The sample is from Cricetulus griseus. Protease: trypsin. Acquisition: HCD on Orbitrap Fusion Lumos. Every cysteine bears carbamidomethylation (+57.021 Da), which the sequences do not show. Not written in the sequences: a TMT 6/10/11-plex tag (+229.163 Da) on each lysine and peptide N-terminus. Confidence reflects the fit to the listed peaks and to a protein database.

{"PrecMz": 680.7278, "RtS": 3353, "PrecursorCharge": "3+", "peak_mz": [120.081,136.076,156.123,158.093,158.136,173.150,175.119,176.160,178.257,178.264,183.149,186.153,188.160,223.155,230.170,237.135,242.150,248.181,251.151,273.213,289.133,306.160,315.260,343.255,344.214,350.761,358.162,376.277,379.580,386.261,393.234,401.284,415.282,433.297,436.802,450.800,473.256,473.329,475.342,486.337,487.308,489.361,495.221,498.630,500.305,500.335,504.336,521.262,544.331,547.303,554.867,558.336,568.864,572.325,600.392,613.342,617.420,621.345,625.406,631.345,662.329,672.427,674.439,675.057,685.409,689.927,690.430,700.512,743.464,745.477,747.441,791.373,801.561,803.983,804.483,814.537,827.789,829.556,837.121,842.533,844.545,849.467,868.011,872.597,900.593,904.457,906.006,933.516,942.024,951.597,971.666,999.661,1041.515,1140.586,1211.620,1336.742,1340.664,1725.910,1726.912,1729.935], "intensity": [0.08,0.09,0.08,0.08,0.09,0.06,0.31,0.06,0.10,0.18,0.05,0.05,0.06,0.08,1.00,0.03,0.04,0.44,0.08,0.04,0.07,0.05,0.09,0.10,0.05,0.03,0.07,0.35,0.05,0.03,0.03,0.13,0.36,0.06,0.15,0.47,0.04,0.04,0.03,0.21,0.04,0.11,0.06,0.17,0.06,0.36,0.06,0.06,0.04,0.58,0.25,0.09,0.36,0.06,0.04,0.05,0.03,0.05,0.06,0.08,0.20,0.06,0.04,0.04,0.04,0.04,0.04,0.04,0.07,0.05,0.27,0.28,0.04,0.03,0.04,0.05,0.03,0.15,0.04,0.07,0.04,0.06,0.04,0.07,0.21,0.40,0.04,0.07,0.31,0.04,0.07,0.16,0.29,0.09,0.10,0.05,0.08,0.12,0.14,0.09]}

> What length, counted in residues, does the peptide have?
A total of 13 residues.

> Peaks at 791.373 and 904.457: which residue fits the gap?
The separation is 113.084, consistent with leucine or isoleucine (L/I) at residue mass 113.084.

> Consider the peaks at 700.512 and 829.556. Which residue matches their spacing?
gap=129.044; residue=glutamate (E); residue mass=129.043

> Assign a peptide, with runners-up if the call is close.
LKEAVHLEDLQMR (confidence 99%)

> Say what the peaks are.
y1-NH3 = 158.09, y1 = 175.12, int(HL-CO) = 223.16, whole tag = 230.17, int(VH) = 237.14, int(LQ) = 242.15, int(HL) = 251.15, y2-NH3 = 289.13, y2 = 306.16, a1 = 315.26, b1 = 343.26, b2²⁺ = 350.76, int(LED) = 358.16, b3²⁺ = 415.28, b4²⁺ = 450.80, int(KE) = 487.31, int(HLED) = 495.22, b5²⁺ = 500.34, y8²⁺ = 521.26, y4 = 547.30, b6²⁺ = 568.86, b7²⁺ = 625.41, y5 = 662.33, prec-NH3³⁺ = 675.06, b8²⁺ = 689.93, b8²⁺ isotope = 690.43, b2 = 700.51, b9²⁺ = 747.44, y6 = 791.37, a3 = 801.56, b10²⁺ = 803.98, b10²⁺ isotope = 804.48, b3 = 829.56, y12²⁺ = 849.47, b11²⁺ = 868.01, a4 = 872.60, b4 = 900.59, y7 = 904.46, a5 = 971.67, b5 = 999.66, y8 = 1041.52, y9 = 1140.59, y10 = 1211.62, y11 = 1340.66

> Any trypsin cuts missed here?
n = 1; after K2.

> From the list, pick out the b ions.
b1, b2, b3, b4, b5, b6, b7, b8, b9, b10 and b11.